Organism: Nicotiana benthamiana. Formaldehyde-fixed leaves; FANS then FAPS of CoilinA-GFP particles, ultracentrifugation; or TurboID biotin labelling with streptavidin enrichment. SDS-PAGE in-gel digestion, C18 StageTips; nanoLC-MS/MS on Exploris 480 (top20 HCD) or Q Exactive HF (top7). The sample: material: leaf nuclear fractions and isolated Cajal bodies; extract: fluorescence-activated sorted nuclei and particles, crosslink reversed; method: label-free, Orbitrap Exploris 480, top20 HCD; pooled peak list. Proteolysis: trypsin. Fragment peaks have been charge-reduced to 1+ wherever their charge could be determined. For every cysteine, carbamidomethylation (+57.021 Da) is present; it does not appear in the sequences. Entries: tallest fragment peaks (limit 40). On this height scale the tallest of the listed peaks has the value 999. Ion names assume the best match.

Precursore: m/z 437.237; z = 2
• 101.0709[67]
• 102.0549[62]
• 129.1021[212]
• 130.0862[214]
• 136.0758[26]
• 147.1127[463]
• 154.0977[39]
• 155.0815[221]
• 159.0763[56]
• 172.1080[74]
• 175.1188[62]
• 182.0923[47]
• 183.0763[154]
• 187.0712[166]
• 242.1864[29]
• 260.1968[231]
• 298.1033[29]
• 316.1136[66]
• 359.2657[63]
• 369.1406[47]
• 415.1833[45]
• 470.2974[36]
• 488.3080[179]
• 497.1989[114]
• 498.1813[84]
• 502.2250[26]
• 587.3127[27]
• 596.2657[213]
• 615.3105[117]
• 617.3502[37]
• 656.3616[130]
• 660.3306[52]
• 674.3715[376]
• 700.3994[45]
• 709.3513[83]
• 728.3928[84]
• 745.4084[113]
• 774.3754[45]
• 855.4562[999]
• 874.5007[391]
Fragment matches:
y(1) +K: 147.1127
y(2) +L: 260.1968
y(3) +V: 359.2657
y(4) +E: 488.3080
y(5) +E: 617.3502
y(6) +G: 674.3715
y(7) +A: 745.4084
y(1)-H2O: 129.1021
y(1)-NH3: 130.0862
y(2)-H2O: 242.1864
y(4)-H2O: 470.2974
y(6)-H2O: 656.3616
b(2)-H2O: 182.0923
b(2)-NH3: 183.0763
b(4)-NH3: 369.1406
b(5)-H2O: 497.1989
b(5)-NH3: 498.1813
b(6)-H2O: 596.2657
b(7)-H2O: 709.3513
a(1): 101.0709
a(2): 172.1080
internal GE-CO: 159.0763
internal GE: 187.0712
internal GEE-H2O: 298.1033
internal GEE: 316.1136
internal GEEV: 415.1833
imm(E): 102.0549
Peptide: QAGEEVLK
Probability correct: 0.99
Bond coverage: 7 of 7 | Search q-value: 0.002 | Precursor neutral mass: 872.459 Da | Order taken from the database: none